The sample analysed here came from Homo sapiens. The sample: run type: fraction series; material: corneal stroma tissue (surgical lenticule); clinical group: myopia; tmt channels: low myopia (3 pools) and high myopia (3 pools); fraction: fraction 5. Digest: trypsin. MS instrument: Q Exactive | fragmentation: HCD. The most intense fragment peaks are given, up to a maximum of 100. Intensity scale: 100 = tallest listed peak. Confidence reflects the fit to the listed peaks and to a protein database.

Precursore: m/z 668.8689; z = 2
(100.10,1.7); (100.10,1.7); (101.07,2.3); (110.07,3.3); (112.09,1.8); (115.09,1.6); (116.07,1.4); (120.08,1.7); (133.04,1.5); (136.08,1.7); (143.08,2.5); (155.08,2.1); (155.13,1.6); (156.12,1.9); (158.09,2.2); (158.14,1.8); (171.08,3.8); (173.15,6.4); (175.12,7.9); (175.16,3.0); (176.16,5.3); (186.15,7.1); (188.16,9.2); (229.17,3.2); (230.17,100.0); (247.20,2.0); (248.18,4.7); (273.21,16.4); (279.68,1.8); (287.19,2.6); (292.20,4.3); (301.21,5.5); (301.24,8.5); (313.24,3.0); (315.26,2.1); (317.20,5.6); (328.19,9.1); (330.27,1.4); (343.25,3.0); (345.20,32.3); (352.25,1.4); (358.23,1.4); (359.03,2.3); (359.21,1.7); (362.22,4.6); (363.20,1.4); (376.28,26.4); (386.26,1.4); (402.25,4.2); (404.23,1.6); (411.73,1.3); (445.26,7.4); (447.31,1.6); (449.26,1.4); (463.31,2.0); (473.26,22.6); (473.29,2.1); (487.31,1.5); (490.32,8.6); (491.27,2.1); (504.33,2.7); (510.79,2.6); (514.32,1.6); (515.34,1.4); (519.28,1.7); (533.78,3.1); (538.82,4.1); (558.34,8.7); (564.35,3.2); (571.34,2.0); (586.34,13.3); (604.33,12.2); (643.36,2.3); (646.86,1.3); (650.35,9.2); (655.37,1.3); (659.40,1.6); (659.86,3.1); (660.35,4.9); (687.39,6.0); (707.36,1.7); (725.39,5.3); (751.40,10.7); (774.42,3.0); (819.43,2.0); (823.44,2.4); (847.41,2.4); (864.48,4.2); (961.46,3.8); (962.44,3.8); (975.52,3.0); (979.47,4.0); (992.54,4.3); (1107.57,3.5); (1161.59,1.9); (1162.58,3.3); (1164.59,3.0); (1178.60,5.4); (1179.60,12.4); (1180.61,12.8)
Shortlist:
1) [TMT6plex]-DQLTC[Carbamidomethyl]NK[TMT6plex] (0.99)
PTMs: a TMT 6/10/11-plex tag on the N-terminus, carbamidomethylation on C5 and a TMT 6/10/11-plex tag on K7 | Chemical formula: C50[13C]8H99N13[15N]2O18S | Calculated mass: 1335.7222 Da | Error: +0.8 ppm | Explained intensity: 51% | Bonds covered: 6 of 6 | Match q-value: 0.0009 | Protein match: Complement C3 (C3, P01024)
Peak labels:
376.28	y1
490.32	y2
650.35	y3
751.40	y4
864.48	y5
992.54	y6
345.20	b1
473.26	b2
586.34	b3
687.39	b4
847.41	b5
961.46	b6
473.29	y2-17
975.52	y6-17
317.20	a1
445.26	a2
558.34	a3
819.43	a5
659.86	p-18^2
660.35	p-17^2
101.07	immonium Q
133.04	immonium C(cam)
230.17	whole tag